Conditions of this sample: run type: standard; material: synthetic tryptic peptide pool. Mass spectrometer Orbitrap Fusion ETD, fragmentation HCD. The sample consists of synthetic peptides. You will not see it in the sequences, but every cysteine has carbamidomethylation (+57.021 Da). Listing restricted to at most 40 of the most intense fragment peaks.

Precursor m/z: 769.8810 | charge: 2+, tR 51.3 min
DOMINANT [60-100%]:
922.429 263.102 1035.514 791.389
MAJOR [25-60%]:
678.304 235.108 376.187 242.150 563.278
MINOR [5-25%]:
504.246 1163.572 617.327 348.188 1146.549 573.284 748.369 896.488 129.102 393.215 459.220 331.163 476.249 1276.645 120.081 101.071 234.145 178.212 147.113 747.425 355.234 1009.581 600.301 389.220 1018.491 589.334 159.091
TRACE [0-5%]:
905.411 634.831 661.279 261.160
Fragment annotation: 147.113 y1, 234.145 y2, 348.188 y3, 476.249 y4, 563.278 y5, 678.304 y6, 791.389 y7, 922.429 y8, 1035.514 y9, 1163.572 y10, 1276.645 y11, 263.102 b2, 376.187 b3, 504.246 b4, 617.327 b5, 748.369 b6, 129.102 y1-H2O, 331.163 y3-NH3, 459.220 y4-NH3, 661.279 y6-NH3, 905.411 y8-NH3, 1018.491 y9-NH3, 1146.549 y10-NH3, 573.284 y10-H2O²⁺, 600.301 b5-NH3, 235.108 a2, 589.334 a5, 242.150 internal-LQ, 261.160 internal-FL, 355.234 internal-LQL, 389.220 internal-FLQ, 101.071 Q immonium, 120.081 F immonium
Possible peptides: {"DFLQLMIDSQNSK": 0.99}
Chemical formula: C66H107N17O23S
Error: +1.8 ppm
Intensity explained: 95%
Precursor neutral mass: 1537.747 Da
Residues the ladder does not order: D1-F2